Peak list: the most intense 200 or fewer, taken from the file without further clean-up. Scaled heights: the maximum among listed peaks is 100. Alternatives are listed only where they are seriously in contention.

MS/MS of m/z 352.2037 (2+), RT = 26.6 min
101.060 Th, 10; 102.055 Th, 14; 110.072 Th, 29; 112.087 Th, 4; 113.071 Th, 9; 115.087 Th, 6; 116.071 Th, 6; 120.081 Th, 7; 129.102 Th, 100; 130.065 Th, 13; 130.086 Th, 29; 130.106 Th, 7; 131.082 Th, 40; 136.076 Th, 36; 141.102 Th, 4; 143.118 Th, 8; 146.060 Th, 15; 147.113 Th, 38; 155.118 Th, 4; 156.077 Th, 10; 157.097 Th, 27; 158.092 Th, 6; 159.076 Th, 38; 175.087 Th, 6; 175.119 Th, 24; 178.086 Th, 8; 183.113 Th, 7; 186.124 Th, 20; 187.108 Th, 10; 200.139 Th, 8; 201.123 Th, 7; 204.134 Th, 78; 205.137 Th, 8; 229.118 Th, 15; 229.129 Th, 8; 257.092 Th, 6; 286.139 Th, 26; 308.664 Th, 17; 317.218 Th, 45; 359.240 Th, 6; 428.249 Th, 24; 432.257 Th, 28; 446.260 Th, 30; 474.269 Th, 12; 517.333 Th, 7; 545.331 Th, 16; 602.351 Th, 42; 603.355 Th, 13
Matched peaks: 102.055 (imm E), 129.102 (y1-H2O), 130.086 (y1-NH3), 130.106 (y1-H2O 13C), 131.082 (a2), 147.113 (y1), 157.097 (GV internal), 159.076 (b2), 186.124 (y2-H2O), 187.108 (y2-NH3), 201.123 (VE-CO internal), 204.134 (y2), 205.137 (y2 13C), 229.118 (VE internal), 286.139 (GVE internal), 317.218 (y3), 428.249 (y4-H2O), 446.260 (y4), 545.331 (y5), 602.351 (y6), 603.355 (y6 13C)
Best match: TGVELGK (secure)
Modified residues: none
Theoretical neutral mass: 702.3912 Da
Error: +2.3 ppm
Explained intensity: 67%
Protein match: Filamin A (FLNA, F7BH02)
Precursor neutral mass: 702.393 Da

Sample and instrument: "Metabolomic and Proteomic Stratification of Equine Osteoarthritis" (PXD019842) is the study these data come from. The sample is from Equus caballus. Experimental condition: material: synovial fluid; extract: ProteoMiner depleted. For digestion, trypsin was used. MS instrument: Q Exactive.